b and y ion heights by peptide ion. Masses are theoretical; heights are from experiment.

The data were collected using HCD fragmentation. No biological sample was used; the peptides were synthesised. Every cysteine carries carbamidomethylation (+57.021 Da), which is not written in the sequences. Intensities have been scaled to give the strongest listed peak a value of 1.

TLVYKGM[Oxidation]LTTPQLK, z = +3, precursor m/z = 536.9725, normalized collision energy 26
147.113;0.02 y1
215.139;0.40 b2
243.158;0.01 y4²⁺
260.197;0.02 y2
293.682;0.01 y5²⁺
314.207;0.03 b3
344.205;0.01 y6²⁺
388.255;0.01 y3
400.747;0.01 y7²⁺
405.215;0.01 b7²⁺
461.757;0.01 b8²⁺
474.265;0.01 y8²⁺
477.271;0.01 b4
485.308;0.07 y4
512.281;0.01 b9²⁺
566.823;0.12 y10²⁺
586.356;0.04 y5
611.331;0.01 b11²⁺
648.355;0.31 y11²⁺
662.387;0.01 b6
675.360;0.01 b12²⁺
687.404;0.03 y6
697.889;1.00 y12²⁺
754.431;0.05 y13²⁺
800.488;0.01 y7
809.423;0.01 b7
922.507;0.01 b8
947.523;0.01 y8
1004.544;0.04 y9
1124.602;0.01 b10
1132.639;0.01 y10

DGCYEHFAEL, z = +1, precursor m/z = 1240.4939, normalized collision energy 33
261.145;0.02 y2
333.086;0.29 b3
479.250;0.02 y4
496.150;0.06 b4
616.309;0.34 y5
625.192;0.17 b5
745.352;0.04 y6
762.251;1.00 b6
908.415;0.02 y7
909.320;0.56 b7
980.357;0.30 b8
1109.399;0.17 b9
1125.467;0.03 y9

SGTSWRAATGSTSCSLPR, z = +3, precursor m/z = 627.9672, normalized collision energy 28
175.119;0.14 y1
246.108;0.13 b3
272.172;0.47 y2
316.663;0.13 y5²⁺
360.179;0.10 y6²⁺
373.683;0.03 b7²⁺
385.256;0.16 y3
409.201;0.05 b8²⁺
410.703;0.11 y7²⁺
459.725;0.06 b9²⁺
472.288;0.62 y4
488.236;0.05 b10²⁺
531.752;0.03 b11²⁺
533.253;0.06 y10²⁺
632.318;0.75 y5
675.321;0.08 b6
682.341;0.13 y13²⁺
719.350;1.00 y6
746.358;0.08 b7
775.381;0.33 y14²⁺
817.395;0.25 b8
818.897;0.57 y15²⁺
820.398;0.42 y7
897.931;0.15 y17²⁺
907.430;0.22 y8
918.443;0.16 b9
964.452;0.29 y9
975.464;0.25 b10
1062.496;0.14 b11
1065.499;0.17 y10
1163.544;0.08 b12
1250.576;0.04 b13

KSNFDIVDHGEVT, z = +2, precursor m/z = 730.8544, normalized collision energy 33
110.071;0.39 imm. H
120.066;0.07 y1
216.134;0.10 b2
219.134;0.09 y2
330.177;0.04 b3
477.246;0.05 b4
528.759;0.27 b9²⁺
542.257;0.16 y5
557.270;0.49 b10²⁺
592.273;0.17 b5
621.791;1.00 b11²⁺
671.325;0.20 b12²⁺
705.357;0.11 b6
756.352;0.08 y7
804.425;0.10 b7
869.436;0.05 y8
919.452;0.34 b8
984.463;0.08 y9
1056.511;0.06 b9
1113.532;0.02 b10
1131.532;0.04 y10
1242.575;0.03 b11
1245.575;0.04 y11
1332.607;0.06 y12

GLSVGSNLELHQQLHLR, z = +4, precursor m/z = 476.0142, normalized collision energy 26
171.113;0.15 b2
175.119;0.01 y1
258.145;0.05 b3
288.203;0.01 y2
425.262;0.02 y3
466.265;0.07 y7²⁺
467.597;0.05 y11³⁺
496.607;0.05 y12³⁺
515.615;0.34 y13³⁺
522.807;0.11 y8²⁺
538.346;0.01 y4
548.637;0.10 y14³⁺
577.648;0.06 y15³⁺
587.328;0.16 y9²⁺
643.870;0.11 y10²⁺
666.405;0.01 y5
700.891;0.13 y11²⁺
744.408;0.10 y12²⁺
772.918;1.00 y13²⁺
794.463;0.04 y6
931.522;0.01 y7
1044.606;0.01 y8

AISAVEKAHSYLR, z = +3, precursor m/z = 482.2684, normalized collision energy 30
175.119;0.06 y1
185.128;0.12 b2
272.160;0.02 b3
288.203;0.01 y2
338.182;0.01 y5²⁺
373.701;0.01 y6²⁺
437.748;0.11 y7²⁺
451.266;0.02 y3
502.270;0.08 y8²⁺
538.298;0.09 y4
551.804;0.19 y9²⁺
587.322;0.17 y10²⁺
630.838;1.00 y11²⁺
675.357;0.16 y5
687.380;0.02 y12²⁺
746.394;0.19 y6
874.489;0.09 y7
1003.532;0.08 y8
1102.600;0.02 y9

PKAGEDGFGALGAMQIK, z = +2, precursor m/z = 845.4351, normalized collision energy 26
147.113;0.70 y1
226.155;1.00 b2
260.197;0.34 y2
297.192;0.46 b3
388.255;0.38 y3
483.256;0.37 b5
519.296;0.35 y4
598.283;0.84 b6
647.354;0.52 y6
715.840;0.91 b15²⁺
772.382;0.32 b16²⁺
796.909;0.70 y16²⁺
802.373;0.56 b8
888.497;0.54 y9
1035.566;0.33 y10
1043.516;0.46 b11
1092.587;0.73 y11
1207.614;0.50 y12
1302.615;0.43 b14
1464.715;0.66 y15

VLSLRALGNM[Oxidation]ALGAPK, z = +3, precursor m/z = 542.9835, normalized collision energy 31
147.113;0.03 y1
213.160;0.14 b2
244.166;0.28 y2
300.192;0.01 b3
315.203;0.03 y3
352.194;0.01 y7²⁺
372.224;0.08 y4
409.215;0.01 y8²⁺
437.726;0.01 y9²⁺
462.785;0.01 b9²⁺
485.308;0.06 y5
494.268;0.01 y10²⁺
536.303;0.03 b10²⁺
556.345;0.07 y6
569.377;0.01 b5
607.837;0.02 y12²⁺
640.414;0.02 b6
664.379;0.06 y13²⁺
703.381;0.02 y7
707.895;1.00 y14²⁺
753.498;0.02 b7
764.437;0.27 y15²⁺
817.424;0.01 y8
874.445;0.03 y9
924.562;0.04 b9
1058.566;0.01 y11
1142.635;0.01 b11

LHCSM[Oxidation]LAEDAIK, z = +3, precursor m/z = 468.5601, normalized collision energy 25
147.113;0.15 y1
249.610;0.03 b4²⁺
251.150;0.09 b2
260.197;0.06 y2
288.155;0.01 y5²⁺
323.128;0.39 b5²⁺
323.674;0.06 y6²⁺
331.234;0.10 y3
379.670;0.18 b6²⁺
380.216;0.04 y7²⁺
411.181;0.04 b3
415.188;0.06 b7²⁺
446.261;0.22 y4
453.734;0.01 y8²⁺
479.710;0.02 b8²⁺
498.213;0.23 b4
537.223;0.02 b9²⁺
575.304;0.95 y5
577.265;0.01 y10²⁺
645.248;0.77 b5
645.794;0.01 y11²⁺
646.341;1.00 y6
758.332;0.28 b6
759.425;0.33 y7
829.370;0.02 b7
1144.476;0.01 b10